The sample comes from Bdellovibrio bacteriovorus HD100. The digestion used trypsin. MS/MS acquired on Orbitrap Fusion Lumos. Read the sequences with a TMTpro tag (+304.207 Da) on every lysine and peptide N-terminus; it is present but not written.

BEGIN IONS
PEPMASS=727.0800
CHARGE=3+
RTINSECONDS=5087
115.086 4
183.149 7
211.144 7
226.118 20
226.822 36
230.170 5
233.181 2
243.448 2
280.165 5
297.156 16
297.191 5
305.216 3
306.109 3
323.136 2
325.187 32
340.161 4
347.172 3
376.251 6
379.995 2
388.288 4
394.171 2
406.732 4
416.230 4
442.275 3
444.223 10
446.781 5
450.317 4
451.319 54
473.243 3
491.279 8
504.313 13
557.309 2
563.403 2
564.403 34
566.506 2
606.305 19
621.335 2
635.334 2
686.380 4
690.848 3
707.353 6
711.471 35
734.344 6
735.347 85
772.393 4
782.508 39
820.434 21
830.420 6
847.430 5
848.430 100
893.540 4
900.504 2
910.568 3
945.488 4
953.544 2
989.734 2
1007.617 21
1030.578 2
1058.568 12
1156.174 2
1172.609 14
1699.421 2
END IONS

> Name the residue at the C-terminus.
Lysine (K)

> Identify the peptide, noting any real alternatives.
1. ADDEIPLNPQAFIK 99%

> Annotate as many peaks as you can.
int IP-28	183.149
int IP	211.144
int PQ	226.118
int PQA	297.156
cleaved tag	305.216
int PLN	325.187
int NPQ	340.161
int QAF	347.172
b1	376.251
int PQAF	444.223
y1	451.319
b2	491.279
y6^2	504.313
int PQAFI	557.309
y2	564.403
b3	606.305
int PLNPQA	621.335
a4	707.353
y3	711.471
b4	735.347
y4	782.508
a5	820.434
b5-18	830.420
b5	848.430
y5-17	893.540
y5	910.568
b6	945.488
y6	1007.617
a7	1030.578
b7	1058.568
b8	1172.609